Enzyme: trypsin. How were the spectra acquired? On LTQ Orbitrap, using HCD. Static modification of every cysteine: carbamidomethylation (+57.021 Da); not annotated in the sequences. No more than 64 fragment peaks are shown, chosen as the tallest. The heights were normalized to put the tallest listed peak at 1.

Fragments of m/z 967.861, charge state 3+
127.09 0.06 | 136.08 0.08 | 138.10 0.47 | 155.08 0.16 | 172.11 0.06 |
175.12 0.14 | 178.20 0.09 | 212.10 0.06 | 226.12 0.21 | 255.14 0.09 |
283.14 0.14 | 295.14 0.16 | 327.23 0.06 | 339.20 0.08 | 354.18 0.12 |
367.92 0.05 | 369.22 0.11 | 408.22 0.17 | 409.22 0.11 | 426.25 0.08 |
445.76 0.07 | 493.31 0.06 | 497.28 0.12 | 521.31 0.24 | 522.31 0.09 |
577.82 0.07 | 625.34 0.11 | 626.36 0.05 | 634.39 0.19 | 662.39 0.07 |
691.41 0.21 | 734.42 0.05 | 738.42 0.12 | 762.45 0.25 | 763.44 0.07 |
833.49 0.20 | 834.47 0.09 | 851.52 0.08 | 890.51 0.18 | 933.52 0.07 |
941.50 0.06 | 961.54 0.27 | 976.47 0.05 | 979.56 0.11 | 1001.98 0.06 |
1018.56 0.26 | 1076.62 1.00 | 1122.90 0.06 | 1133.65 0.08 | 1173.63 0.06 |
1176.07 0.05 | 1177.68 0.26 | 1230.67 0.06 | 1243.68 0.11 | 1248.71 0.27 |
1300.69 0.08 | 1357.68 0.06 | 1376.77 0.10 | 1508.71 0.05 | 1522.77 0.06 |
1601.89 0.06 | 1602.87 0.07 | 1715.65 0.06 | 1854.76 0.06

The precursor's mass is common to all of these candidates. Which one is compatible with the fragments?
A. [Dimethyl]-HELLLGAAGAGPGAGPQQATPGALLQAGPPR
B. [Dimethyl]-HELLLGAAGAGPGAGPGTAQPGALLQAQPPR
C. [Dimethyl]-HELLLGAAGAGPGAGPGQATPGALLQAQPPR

Selected: A, [Dimethyl]-HELLLGAAGAGPGAGPQQATPGALLQAGPPR.

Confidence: fairly high, 90%
Identified fragments: 1076.62 (y11), 138.10 (a1), 1248.71 (y13), 961.54 (b10), 1177.68 (y12), 1018.56 (b11), 762.45 (b7), 521.31 (b4), 226.12 (internal PQ), 691.41 (b6), 833.49 (b8), 634.39 (b5), 890.51 (b9), 408.22 (b3), 295.14 (b2), 155.08 (internal GP), 283.14 (internal GPQ), 175.12 (y1), 497.28 (y5), 354.18 (internal PQQ), 738.42 (y7), 979.56 (y10), 625.34 (y6), 409.22 (y4-NH3), 369.22 (y3), 1243.68 (b14), 1376.77 (y14), 255.14 (y2-NH3), 834.47 (y8-NH3), 851.52 (y8), 426.25 (y4), 339.20 (internal PGAL), 1300.69 (b15), 445.76 (b9++), 577.82 (b13-H2O++), 212.10 (internal GPG), 127.09 (internal GP-CO), 1601.89 (y16), 1230.67 (y13-H2O)